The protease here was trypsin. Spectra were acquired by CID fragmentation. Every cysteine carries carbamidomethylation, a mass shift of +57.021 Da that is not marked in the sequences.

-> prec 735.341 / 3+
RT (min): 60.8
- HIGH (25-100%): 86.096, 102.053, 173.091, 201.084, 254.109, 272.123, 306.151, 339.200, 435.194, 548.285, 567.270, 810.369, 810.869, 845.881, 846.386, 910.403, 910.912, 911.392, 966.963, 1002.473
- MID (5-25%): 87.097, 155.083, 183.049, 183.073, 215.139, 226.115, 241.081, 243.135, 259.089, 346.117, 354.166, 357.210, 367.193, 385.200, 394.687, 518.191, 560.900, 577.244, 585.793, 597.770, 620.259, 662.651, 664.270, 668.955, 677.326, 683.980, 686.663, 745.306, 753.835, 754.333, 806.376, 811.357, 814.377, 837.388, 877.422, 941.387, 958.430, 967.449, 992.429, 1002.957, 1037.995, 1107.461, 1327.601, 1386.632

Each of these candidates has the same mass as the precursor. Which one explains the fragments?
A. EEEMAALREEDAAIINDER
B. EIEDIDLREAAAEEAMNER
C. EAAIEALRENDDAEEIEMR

The answer is EAAIEALRENDDAEEIEMR, option C. Number of matched b and y ions: 2 for A, 2 for B and 17 for C.

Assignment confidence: confident, 99%
Fragment ions: 435.194 y3, 548.285 y4, 677.326 y5, 806.376 y6, 877.422 y7, 992.429 y8, 1107.461 y9, 753.835 y12 2+, 810.369 y13 2+, 845.881 y14 2+, 910.403 y15 2+, 966.963 y16 2+, 1002.473 y17 2+, 1037.995 y18 2+, 201.084 b2, 272.123 b3, 1327.601 b12, 394.687 y6-H2O 2+, 745.306 y12-NH3 2+, 837.388 y14-NH3 2+, 958.430 y16-NH3 2+, 183.073 b2-H2O, 254.109 b3-H2O, 367.193 b4-H2O, 567.270 b6-H2O, 102.053 a1, 173.091 a2, 215.139 internal IE-CO, 243.135 internal IE, 86.096 L/I immonium, 754.333 y12 2+ isotope, 810.869 y13 2+ isotope, 846.386 y14 2+ isotope, 910.912 y15 2+ isotope